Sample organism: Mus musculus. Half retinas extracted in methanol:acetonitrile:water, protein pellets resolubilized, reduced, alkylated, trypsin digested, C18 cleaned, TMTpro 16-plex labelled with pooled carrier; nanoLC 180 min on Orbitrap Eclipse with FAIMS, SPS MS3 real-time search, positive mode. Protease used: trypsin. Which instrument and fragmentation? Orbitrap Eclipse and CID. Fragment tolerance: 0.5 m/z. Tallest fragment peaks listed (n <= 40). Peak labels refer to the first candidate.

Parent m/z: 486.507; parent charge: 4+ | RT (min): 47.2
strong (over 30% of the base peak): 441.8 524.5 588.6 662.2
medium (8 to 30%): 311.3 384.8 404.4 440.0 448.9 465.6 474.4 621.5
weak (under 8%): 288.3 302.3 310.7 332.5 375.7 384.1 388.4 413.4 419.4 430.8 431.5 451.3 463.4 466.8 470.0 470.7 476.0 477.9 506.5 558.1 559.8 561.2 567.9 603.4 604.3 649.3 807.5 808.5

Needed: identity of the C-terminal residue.
Residue: arginine (R).

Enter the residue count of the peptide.
Residue count: 15.

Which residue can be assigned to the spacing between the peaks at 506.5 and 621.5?
The residue matching the gap of 115.0 is aspartate (D), residue mass 115.0.

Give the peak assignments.
311.3 = b3 2+, 384.8 = b4 2+, 419.4 = b1, 441.8 = y12 3+, 448.9 = b6 2+, 506.5 = b2, 524.5 = y9 2+, 588.6 = y5 or y11 2+, 621.5 = b3, 662.2 = y12 2+, 807.5 = b5-H2O, 808.5 = b5-NH3

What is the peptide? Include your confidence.
[+304.2071]-NSDFGAPHPQVQSVR
Assignment confidence: firm, 99%

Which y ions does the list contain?
y9 and y12.

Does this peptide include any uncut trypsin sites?
Count: 0.

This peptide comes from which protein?
Beta-crystallin B2 (Crybb2, P62696), residues 174 to 188.